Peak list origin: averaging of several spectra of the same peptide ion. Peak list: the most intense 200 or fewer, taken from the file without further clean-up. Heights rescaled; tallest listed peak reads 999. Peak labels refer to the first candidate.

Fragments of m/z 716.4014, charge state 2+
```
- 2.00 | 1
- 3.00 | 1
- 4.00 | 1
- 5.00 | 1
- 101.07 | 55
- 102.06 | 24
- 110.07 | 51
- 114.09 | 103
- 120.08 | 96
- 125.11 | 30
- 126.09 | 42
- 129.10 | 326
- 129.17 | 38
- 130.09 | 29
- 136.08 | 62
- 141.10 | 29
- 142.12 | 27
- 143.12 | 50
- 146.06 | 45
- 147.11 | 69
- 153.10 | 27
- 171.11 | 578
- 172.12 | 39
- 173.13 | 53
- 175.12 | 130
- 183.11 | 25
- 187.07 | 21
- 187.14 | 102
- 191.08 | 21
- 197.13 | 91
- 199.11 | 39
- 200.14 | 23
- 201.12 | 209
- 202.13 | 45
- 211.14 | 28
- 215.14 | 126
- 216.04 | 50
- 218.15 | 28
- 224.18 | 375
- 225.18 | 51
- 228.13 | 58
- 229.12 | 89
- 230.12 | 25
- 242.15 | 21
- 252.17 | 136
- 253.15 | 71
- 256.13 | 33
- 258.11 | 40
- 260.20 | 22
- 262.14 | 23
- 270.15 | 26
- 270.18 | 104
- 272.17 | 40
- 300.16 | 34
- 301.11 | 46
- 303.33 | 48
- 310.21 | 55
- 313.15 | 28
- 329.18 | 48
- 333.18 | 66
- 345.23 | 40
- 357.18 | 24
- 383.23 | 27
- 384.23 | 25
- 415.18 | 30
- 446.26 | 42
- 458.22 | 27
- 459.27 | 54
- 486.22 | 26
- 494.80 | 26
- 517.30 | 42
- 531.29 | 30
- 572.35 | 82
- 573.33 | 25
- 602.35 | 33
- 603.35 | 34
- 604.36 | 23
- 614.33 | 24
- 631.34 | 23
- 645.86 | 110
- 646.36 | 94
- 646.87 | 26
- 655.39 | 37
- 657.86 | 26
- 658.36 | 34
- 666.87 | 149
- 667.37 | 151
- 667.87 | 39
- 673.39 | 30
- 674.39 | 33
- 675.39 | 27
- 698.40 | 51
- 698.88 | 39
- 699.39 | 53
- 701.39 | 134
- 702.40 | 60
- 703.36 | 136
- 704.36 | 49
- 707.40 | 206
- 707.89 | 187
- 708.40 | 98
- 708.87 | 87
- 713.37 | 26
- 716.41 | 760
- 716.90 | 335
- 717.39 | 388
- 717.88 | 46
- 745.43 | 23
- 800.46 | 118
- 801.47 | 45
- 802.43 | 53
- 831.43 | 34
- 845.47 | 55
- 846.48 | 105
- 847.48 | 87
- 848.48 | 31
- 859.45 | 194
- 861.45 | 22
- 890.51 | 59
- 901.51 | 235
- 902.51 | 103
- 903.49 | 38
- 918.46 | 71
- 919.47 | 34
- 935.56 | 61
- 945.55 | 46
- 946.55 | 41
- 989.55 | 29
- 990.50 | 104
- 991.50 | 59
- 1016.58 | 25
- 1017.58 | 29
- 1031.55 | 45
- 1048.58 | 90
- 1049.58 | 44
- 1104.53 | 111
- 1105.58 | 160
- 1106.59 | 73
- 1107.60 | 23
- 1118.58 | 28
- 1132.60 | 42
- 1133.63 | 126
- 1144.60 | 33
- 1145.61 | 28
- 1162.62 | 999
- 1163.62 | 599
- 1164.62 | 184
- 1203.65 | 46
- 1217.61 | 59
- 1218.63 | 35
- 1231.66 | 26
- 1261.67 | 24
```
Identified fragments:
  1162.62 y11
  716.41 p^2
  1163.62 y11 isotope
  717.39 p^2 2nd isotope
  716.90 p^2 isotope
  901.51 y8
  707.40 p-18^2
  707.89 p-18^2 isotope
  1164.62 y11 2nd isotope
  252.17 b2-18
  701.39 y6
  175.12 y1
  800.46 y7
  645.86 y12^2
  270.18 b2
  902.51 y8 isotope
  114.09 a1
  708.40 p-18^2 2nd isotope
  120.08 F immonium
  646.36 y12^2 isotope
  1048.58 y9
  572.35 y5
  253.15 b2-17
  702.40 y6 isotope
  459.27 y4
  801.47 y7 isotope
  1031.55 y9-17
  1049.58 y9 isotope
  345.23 y3
  1144.60 b11
  531.29 b5
  1145.61 b11 isotope
  646.87 y12^2 2nd isotope
  384.23 b4
  357.18 internal-ELN
  102.06 E immonium
  614.33 b6-18
Ranked matches:
#1 (ac)-VKGGFTVELNGIR (medium)
#2 VK(ac)GGFTVELNGIR (very low)
Protein's organism: Escherichia coli

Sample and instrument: The sample analysed here came from Escherichia coli. Fragmented using HCD.